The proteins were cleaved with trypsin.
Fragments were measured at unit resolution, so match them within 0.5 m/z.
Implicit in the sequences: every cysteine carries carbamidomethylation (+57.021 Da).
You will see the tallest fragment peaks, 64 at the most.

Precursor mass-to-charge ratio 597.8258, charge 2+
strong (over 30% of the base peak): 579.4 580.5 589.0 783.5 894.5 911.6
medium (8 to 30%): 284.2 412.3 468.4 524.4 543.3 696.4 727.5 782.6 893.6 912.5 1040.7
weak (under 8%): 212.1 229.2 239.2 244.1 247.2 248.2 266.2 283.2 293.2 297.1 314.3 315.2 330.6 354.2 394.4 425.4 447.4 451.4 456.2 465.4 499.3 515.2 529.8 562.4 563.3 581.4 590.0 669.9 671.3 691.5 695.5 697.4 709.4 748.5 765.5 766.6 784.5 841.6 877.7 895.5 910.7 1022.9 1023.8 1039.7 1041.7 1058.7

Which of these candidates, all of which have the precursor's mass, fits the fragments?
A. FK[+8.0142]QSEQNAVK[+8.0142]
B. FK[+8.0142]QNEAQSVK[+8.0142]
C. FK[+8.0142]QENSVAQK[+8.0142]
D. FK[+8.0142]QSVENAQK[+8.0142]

D fits best.

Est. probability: 0.99
Assignments:
mz,ion
283.2,y2
284.2,b2
354.2,y3
394.4,b3-H2O
412.3,b3
451.4,y4-NH3
468.4,y4
499.3,b4
524.4,y9++
579.4,y5-H2O
589.0,parent-H2O++
696.4,y6
697.4,y6 13C
709.4,b6-H2O
727.5,b6
765.5,y7-H2O
766.6,y7-H2O 13C
783.5,y7
784.5,y7 13C
841.6,b7
893.6,y8-H2O
894.5,b8-H2O or y8-NH3
911.6,y8
912.5,b8
1040.7,b9
1041.7,b9 13C